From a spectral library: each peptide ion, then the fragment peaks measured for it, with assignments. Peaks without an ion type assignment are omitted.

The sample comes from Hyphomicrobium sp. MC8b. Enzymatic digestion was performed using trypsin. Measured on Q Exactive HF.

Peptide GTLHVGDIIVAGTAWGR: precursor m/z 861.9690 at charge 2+
1451.750; 6 y14+
1314.716; 49 y13+
1215.647; 100 y12+
1158.638; 8 y11+
1043.600; 33 y10+
930.517; 23 y9+
817.433; 16 y8+
746.393; 8 b15++
726.396; 8 y14++
718.362; 15 y7+
680.342; 10 b7+
647.326; 9 y6+
508.290; 18 b5+
489.254; 8 y4+
480.295; 14 a5+
409.222; 27 b4+
397.209; 21 b8++
391.206; 6 b4-H2O+
381.225; 25 a4+
175.119; 42 y1+
Certainty: 99%

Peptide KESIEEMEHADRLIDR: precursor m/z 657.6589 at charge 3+
978.508; 10 y8-NH3+
921.945; 37 y15++
912.925; 19 y15-H2O++
857.411; 44 y14++
848.905; 8 y14-NH3++
841.448; 17 y7-NH3+
813.902; 15 y13++
757.354; 26 y12++
748.358; 7 y12-H2O++
692.829; 17 y11++
628.310; 21 y10++
516.313; 18 y4+
498.278; 25 y8++
290.147; 6 y2+
259.091; 7 internal EE
243.133; 10 internal IE
240.133; 21 b2-H2O+
215.138; 6 internal IE-CO
175.119; 100 y1+
Certainty: 99%

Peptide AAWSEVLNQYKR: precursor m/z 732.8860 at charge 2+
1136.604; 46 y9+
1049.576; 22 y8+
920.530; 33 y7+
821.463; 40 y6+
804.429; 3 y6-NH3+
708.388; 18 y5+
594.336; 4 y4+
525.290; 4 y8++
416.195; 4 b4+
329.159; 5 b3+
316.151; 4 internal SEV
274.119; 4 internal WS
243.110; 4 internal NQ
217.082; 4 internal SE
213.159; 15 internal VL
175.119; 29 y1+
159.091; 100 W immonium
143.082; 9 b2+
136.075; 18 Y immonium
115.087; 10 a2+
Certainty: 99%

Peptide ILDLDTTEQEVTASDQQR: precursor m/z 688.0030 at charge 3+
1161.547; 4 y10+
1033.485; 14 y9+
1016.461; 4 y9-NH3+
904.448; 25 y8+
805.378; 100 y7+
788.355; 4 y7-NH3+
787.363; 4 y7-H2O+
754.390; 4 b7-H2O+
704.334; 50 y6+
633.296; 55 y5+
570.310; 5 b5+
546.261; 18 y4+
445.193; 3 internal DLDT
431.236; 42 y3+
414.205; 3 y3-NH3+
344.144; 5 internal DLD
342.201; 27 b3+
303.177; 4 y2+
286.150; 3 y2-NH3+
258.109; 13 internal EQ
240.097; 15 internal EQ-H2O
231.097; 3 internal TE
229.118; 12 internal LD
227.175; 19 b2+
201.123; 13 internal VT
199.181; 30 a2+
183.113; 9 internal VT-H2O
175.119; 19 y1+
173.092; 4 internal TA
158.092; 3 y1-NH3+
145.097; 9 internal TA-CO
Certainty: 99%